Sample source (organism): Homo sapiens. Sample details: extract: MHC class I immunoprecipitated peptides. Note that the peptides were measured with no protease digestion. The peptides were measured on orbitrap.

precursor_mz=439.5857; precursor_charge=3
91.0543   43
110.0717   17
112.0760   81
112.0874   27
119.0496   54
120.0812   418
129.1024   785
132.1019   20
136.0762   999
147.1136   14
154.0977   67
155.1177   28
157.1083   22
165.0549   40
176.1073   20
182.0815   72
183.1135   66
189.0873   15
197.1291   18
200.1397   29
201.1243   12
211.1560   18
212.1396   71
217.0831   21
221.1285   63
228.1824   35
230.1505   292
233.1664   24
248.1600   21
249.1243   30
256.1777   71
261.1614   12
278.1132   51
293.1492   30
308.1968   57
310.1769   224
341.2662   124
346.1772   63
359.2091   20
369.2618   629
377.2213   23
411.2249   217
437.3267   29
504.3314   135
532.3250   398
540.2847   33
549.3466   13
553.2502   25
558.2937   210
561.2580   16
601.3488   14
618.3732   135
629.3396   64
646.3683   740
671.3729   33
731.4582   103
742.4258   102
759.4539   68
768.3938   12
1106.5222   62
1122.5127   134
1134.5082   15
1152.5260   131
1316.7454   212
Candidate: RVLYNLFTKY
Probability correct: 0.99
Modified residues: none
Molecular formula: C64H97N15O15
Calculated monoisotopic mass: 1315.7289 Da
Mass error: +4.9 ppm
Bond coverage: 8 of 9
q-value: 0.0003
Observed mass: 1315.735 Da
Annotated peaks:
- imm R-NH3, 112.0874
- imm F, 120.0812
- imm Y, 136.0762
- y(1), 182.0815
- internal TK-H2O, 212.1396
- internal FT-CO, 221.1285
- a(2), 228.1824
- internal TK, 230.1505
- internal LF-CO, 233.1664
- internal FT, 249.1243
- b(2), 256.1777
- internal LF, 261.1614
- internal YN, 278.1132
- y(2)-NH3, 293.1492
- y(2), 310.1769
- a(3), 341.2662
- internal FTK-H2O, 359.2091
- b(3), 369.2618
- internal FTK, 377.2213
- y(3), 411.2249
- a(4), 504.3314
- b(4), 532.3250
- y(4)-H2O, 540.2847
- y(4), 558.2937
- a(5), 618.3732
- b(5)-NH3, 629.3396
- b(5), 646.3683
- y(5), 671.3729
- a(6), 731.4582
- b(6)-NH3, 742.4258
- b(6), 759.4539
- y(6)-NH3, 768.3938
- prec, 1316.7454